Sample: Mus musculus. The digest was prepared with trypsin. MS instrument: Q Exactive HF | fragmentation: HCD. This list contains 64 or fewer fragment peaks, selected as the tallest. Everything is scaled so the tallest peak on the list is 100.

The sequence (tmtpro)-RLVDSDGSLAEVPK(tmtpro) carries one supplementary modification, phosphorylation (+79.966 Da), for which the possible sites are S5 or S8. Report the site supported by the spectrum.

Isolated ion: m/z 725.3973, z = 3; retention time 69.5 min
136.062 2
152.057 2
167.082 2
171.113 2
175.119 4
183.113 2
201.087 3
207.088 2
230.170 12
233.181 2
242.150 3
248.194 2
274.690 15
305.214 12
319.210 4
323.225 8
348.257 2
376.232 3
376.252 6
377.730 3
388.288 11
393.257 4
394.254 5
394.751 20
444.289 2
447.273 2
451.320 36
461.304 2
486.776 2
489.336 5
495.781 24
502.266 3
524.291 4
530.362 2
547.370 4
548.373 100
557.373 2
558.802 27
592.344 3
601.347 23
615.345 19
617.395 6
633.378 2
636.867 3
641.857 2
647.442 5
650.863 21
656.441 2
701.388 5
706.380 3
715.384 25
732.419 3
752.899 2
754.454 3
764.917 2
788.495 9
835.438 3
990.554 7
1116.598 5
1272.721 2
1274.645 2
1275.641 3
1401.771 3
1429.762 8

The site turns out to be S8: (tmtpro)-RLVDSDGS(ph)LAEVPK(tmtpro). Putting the modification on S8 matches b6++ at 495.781, b7++ at 524.291 and b6 at 990.554; putting it on S5 does not.

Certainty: 99%
Assignments:
y2 548.37
y1 451.32
b8-H3PO4++ 558.80
b11-H3PO4++ 715.38
b6++ 495.78
y9-H3PO4++ 601.35
b10-H3PO4++ 650.86
b4++ 394.75
b9-H3PO4++ 615.35
y2++ 274.69
whole tag 305.21
b4 788.50
b11-H3PO4 1429.76
b6 990.55
b8-H3PO4 1116.60
y3 647.44
b7++ 524.29
int(AE) 201.09
b2-NH3 557.37
b3-NH3 656.44
b6-H2O++ 486.78
b12-H3PO4++ 764.92
y2-H2O 530.36